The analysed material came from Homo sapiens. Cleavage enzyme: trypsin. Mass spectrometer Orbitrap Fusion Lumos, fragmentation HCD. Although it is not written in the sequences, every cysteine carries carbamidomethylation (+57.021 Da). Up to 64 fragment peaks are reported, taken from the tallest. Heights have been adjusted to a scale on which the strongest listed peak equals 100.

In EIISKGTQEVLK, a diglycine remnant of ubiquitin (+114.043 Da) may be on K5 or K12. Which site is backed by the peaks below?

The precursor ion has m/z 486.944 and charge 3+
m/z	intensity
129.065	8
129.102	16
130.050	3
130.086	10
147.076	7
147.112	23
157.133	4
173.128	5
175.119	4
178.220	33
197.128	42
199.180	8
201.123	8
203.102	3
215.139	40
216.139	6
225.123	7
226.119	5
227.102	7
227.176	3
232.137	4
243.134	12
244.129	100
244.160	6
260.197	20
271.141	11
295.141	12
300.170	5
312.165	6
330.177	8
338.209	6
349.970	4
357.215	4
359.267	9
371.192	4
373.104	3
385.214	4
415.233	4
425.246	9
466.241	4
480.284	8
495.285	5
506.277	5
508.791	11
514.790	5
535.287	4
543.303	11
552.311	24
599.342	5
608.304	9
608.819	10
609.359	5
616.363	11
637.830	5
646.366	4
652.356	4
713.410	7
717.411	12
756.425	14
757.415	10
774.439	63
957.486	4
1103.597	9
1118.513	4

Position of the modification: K5. Written out: EIISK[+114.0429]GTQEVLK. The observation of y1 at 147.112, y2 at 260.197 and y7 at 774.439 is consistent with K5 and inconsistent with K12.

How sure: 99%
Annotation: 129.102 [y1-H2O], 130.086 [y1-NH3], 147.112 [y1], 173.128 [IS-CO internal], 199.180 [II-CO internal], 201.123 [IS internal], 215.139 [a2], 225.123 [b2-H2O], 227.176 [II internal], 243.134 [b2], 260.197 [y2], 300.170 [y5-NH3++], 312.165 [SK[+114.0429]-H2O internal], 330.177 [SK[+114.0429] internal], 338.209 [b3-H2O], 359.267 [y3], 425.246 [b4-H2O], 508.791 [y8++], 543.303 [y9-H2O++], 552.311 [y9++], 599.342 [y5-NH3], 616.363 [y5], 717.411 [y6], 756.425 [y7-H2O], 757.415 [y7-NH3], 774.439 [y7], 1103.597 [y9]